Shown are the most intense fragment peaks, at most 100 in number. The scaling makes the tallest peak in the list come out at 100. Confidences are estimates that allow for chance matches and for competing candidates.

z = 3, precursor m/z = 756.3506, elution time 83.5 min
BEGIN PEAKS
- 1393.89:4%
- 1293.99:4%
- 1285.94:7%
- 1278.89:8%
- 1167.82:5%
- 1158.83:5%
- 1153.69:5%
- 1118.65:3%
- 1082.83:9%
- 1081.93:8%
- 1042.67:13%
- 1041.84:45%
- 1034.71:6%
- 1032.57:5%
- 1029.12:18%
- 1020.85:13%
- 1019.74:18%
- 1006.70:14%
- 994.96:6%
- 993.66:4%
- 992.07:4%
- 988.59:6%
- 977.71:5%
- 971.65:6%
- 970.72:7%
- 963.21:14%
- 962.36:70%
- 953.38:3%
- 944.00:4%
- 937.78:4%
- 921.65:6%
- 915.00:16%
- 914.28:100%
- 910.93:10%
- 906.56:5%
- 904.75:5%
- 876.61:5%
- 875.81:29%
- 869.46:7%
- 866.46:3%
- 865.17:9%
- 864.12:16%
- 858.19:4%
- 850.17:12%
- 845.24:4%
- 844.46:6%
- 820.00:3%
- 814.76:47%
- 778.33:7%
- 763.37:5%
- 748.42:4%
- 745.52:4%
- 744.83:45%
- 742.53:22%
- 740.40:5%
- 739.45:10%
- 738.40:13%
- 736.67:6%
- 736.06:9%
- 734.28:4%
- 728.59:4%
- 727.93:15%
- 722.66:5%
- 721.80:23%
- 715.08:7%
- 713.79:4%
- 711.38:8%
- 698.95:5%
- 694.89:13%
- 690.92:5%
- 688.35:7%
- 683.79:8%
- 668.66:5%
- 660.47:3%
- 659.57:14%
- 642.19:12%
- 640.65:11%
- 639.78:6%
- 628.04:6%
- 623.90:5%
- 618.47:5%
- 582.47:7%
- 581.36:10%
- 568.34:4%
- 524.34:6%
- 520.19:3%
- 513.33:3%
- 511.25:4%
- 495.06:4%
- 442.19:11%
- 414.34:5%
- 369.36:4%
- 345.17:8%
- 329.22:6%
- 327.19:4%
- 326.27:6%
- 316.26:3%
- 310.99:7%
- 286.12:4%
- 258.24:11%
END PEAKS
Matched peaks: 581.36 (y5); 744.83 (y6 +Y); 875.81 (y7 +M); 814.76 (y13^2+); 962.36 (y16^2+ +PVV); 683.79 (y11-18^2+); 640.65 (b6 or b11^2+); 876.61 (y7 isotope)
Top candidate: DDNPVVMLEHELMYGETFK
Confidence: confident, 99%
Chemical formula: C100H151N23O33S2
Calculated mass: 2266.0286 Da
Precursor error: +0.6 ppm
Share of listed intensity explained: 22%
Cleavages seen: 5 of 18
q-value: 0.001
Protein: Pyruvate dehydrogenase E1 component subunit beta (Tb03.30P12.440, Q57ZD2)
Organism: Trypanosoma brucei
Precursor neutral mass: 2266.030 Da
Residues the ladder does not order: D1-N3, P4-V6, M7-L12, G15-K19

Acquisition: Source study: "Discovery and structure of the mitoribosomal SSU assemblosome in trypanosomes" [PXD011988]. The biological material was derived from Trypanosoma brucei brucei TREU927. Experimental condition: strain: TREU927; material: affinity-purified mitoribosomal small subunit assembly intermediate. enzyme=trypsin. Instrument for these spectra: LTQ Orbitrap Elite. Fragment masses are of low resolution, good to about 0.5 m/z.